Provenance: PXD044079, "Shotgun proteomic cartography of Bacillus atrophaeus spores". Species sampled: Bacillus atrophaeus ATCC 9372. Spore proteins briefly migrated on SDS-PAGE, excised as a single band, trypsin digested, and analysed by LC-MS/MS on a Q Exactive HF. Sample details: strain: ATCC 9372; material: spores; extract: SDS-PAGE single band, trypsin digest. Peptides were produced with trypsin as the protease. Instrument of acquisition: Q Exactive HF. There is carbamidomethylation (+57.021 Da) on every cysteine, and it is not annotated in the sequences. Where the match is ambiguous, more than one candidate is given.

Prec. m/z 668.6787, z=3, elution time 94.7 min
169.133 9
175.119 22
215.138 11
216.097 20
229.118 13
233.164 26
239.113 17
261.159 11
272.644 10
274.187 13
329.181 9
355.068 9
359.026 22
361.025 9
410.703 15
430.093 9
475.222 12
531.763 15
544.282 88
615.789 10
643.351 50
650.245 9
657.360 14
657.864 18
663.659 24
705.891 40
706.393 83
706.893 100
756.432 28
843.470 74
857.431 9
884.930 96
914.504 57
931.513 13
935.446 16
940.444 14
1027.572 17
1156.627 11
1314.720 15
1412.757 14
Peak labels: 175.119 (y(1) +R), 544.282 (y(5)), 272.644 (y(5)(2+)), 643.351 (y(6) +V), 756.432 (y(7) +I), 843.470 (y(8) +S), 914.504 (y(9) +A), 1156.627 (y(11) +EL), 615.789 (b(11)-H2O(2+))
Peptide call: M[Oxidation]YNKD[Dehydrated]VVELASIVPNGTR 30%; else anything else 70%
Neutral mass: 2003.014 Da